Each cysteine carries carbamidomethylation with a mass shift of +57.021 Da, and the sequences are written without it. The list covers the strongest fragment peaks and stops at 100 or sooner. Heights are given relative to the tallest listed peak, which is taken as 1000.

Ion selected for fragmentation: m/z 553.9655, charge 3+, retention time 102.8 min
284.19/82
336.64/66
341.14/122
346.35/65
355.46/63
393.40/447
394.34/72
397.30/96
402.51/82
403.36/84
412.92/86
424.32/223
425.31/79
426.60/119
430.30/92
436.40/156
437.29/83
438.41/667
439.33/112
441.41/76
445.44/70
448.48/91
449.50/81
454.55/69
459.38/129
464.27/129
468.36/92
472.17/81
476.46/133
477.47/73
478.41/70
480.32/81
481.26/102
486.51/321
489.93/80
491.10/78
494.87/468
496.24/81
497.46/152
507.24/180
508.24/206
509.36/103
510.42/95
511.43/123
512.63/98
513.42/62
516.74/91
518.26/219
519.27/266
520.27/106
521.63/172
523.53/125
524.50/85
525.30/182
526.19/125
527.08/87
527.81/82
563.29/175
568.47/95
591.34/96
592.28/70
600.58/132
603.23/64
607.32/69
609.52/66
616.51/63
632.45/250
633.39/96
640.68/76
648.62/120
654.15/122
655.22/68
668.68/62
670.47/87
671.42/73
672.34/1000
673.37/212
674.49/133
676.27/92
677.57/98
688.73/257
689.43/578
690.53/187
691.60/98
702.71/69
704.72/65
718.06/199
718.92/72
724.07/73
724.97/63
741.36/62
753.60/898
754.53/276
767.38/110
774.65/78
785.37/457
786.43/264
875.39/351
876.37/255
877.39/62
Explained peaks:
- y2, 284.19
- y3, 397.30
- y4, 525.30
- y5, 672.34
- y6, 785.37
- y6²⁺, 393.40
- y7²⁺, 486.51
- y9²⁺, 563.29
- y12²⁺, 724.07
- b4, 464.27
- b8, 875.39
- b8²⁺, 438.41
- b9²⁺, 494.87
- b10²⁺, 568.47
- b13²⁺, 753.60
- b11²⁺ or b6, 632.45
- y5 isotope, 673.37
- y6 isotope, 786.43
What it could be: {"NVHLAPGWLM[+15.9949]QLEK[+8.0142]": "99%"}
Modified residues: oxidation on M10 and a heavy SILAC label on K14
Elemental formula: C69[13C]6H118N18[15N]2O20S
Precursor mass error: +3.2 ppm
Intensity explained: 40%
Species: Homo sapiens
Observed mass: 1658.875 Da
Order taken from the database: N1-V2, H3-L4, P6-G7

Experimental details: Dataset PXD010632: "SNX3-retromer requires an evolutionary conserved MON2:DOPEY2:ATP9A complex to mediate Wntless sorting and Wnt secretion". Sample origin: Homo sapiens. Protease: trypsin. Instrument: LTQ Orbitrap Velos; fragmentation: CID. Low-resolution MS/MS; allow 0.5 m/z on fragment masses.